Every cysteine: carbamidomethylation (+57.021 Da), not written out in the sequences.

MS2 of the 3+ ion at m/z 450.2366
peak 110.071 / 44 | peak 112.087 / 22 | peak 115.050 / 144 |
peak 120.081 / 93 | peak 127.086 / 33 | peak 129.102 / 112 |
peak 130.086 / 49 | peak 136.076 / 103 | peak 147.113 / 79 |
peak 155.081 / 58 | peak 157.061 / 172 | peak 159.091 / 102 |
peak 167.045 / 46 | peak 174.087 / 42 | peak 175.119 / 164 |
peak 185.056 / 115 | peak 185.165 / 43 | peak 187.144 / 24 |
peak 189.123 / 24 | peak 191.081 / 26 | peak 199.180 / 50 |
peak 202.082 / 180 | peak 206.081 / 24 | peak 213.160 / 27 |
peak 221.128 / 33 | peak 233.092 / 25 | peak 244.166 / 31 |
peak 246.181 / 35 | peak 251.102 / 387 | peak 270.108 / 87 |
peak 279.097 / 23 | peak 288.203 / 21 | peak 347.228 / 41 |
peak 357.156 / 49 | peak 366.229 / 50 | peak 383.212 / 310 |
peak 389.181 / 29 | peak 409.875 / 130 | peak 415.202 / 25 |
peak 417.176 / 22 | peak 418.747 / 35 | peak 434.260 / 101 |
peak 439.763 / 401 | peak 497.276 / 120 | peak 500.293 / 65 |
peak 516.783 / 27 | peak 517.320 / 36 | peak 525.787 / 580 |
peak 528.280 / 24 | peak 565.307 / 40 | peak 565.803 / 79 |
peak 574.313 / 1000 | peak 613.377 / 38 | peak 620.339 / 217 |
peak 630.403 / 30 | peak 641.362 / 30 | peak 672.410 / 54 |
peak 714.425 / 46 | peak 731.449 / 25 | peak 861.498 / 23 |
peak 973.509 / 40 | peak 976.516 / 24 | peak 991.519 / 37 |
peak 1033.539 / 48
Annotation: 175.119 -> y1; 517.320 -> y4; 630.403 -> y5; 731.449 -> y6; 366.229 -> y6^2+; 439.763 -> y7^2+; 497.276 -> y8^2+; 525.787 -> y9^2+; 574.313 -> y10^2+; 383.212 -> y10^3+; 202.082 -> b2; 500.293 -> y4-17; 613.377 -> y5-17; 714.425 -> y6-17; 861.498 -> y7-17; 976.516 -> y8-17; 1033.539 -> y9-17; 516.783 -> y9-18^2+; 565.307 -> y10-18^2+; 565.803 -> y10-17^2+; 185.056 -> b2-17; 174.087 -> a2; 127.086 -> internal-PG-28; 155.081 -> internal-PG; 270.108 -> internal-PGD; 417.176 -> internal-PGDF; 112.087 -> Imm-R-17; 120.081 -> Imm-F
Best match: SNPGDFTLSVRR (99%)
PTMs: none
Elemental formula: C57H93N19O19
Calculated mass: 1347.6895 Da
Mass error: -1.1 ppm
Matched intensity: 61%
Source protein: Tyrosine-protein phosphatase non-receptor type 11 (PTPN11, Q06124)
Residues: 36-47
Organism: Homo sapiens
Residues whose order the peaks leave open: S1-N2, S9-R11

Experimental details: The sample comes from Homo sapiens. Sample conditions: material: right atrium biopsy; clinical group: mitral valve regurgitation; fraction: 5. Digestion of the proteins employed trypsin. How were the spectra acquired? On Q Exactive, using HCD.